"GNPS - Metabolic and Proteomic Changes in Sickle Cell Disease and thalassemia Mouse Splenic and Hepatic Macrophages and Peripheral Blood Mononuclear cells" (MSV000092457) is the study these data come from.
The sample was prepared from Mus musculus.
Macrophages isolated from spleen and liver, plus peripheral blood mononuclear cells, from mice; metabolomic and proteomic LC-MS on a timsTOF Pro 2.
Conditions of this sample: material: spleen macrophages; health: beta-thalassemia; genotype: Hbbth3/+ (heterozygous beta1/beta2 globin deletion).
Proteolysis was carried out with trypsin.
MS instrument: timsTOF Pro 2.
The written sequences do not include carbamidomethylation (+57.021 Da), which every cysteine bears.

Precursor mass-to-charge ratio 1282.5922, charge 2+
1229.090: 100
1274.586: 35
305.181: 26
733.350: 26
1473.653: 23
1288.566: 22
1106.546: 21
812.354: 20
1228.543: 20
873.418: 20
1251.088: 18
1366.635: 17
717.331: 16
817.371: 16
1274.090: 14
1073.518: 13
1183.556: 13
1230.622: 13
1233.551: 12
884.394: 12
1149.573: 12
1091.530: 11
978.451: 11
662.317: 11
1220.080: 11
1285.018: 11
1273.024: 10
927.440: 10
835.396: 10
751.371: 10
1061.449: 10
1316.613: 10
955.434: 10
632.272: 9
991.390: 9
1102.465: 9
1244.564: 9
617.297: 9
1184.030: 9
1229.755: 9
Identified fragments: y3 at 305.181, y10 at 1061.449, y13 at 1288.566, y15 at 1473.653, b6 at 662.317, b7 at 733.350, b10 at 978.451, b11 at 1091.530, b8-NH3 at 817.371, b9-H2O at 873.418, b11-H2O at 1073.518, b14-NH3 at 1316.613, precursor-NH3++ at 1274.090, precursor-NH3++ isotope at 1274.586
Best match: QAFTDVATGSLGQGLGAACGM[+31.9898]AYTGK [35%]
Neutral mass: 2563.170 Da